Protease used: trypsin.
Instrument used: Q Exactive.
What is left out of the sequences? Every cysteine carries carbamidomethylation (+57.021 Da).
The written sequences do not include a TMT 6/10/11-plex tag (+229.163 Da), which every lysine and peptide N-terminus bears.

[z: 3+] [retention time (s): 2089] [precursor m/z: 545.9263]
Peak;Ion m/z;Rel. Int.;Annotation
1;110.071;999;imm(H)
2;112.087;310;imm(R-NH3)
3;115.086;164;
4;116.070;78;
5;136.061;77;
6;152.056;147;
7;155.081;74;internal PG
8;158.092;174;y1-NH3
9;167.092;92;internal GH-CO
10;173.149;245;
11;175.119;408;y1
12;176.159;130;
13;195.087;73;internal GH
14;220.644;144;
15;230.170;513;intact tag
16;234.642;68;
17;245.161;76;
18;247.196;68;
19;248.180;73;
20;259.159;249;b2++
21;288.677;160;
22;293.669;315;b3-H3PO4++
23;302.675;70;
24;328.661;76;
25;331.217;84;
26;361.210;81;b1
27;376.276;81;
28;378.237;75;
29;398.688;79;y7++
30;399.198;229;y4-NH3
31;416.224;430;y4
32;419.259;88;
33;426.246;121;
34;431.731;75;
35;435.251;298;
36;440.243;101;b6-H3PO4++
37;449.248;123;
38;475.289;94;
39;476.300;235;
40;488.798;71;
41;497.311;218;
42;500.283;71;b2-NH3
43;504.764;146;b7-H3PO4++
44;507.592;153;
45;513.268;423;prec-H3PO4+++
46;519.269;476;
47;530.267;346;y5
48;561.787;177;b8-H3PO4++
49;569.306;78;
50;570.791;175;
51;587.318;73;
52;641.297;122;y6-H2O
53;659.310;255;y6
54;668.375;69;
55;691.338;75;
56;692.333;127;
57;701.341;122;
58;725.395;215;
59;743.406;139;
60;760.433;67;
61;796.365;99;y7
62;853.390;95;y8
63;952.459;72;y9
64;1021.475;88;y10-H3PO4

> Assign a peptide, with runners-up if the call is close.
1) MRS[Phospho]VGHENPGSR | 0.99

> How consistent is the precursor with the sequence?
Calculation gives m/z 545.9257, hence an error of +1.2 ppm.

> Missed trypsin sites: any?
1 in total, after R2.

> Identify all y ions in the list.
y1, y4, y5, y6, y7, y8 and y9.

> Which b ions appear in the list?
b1 and b2.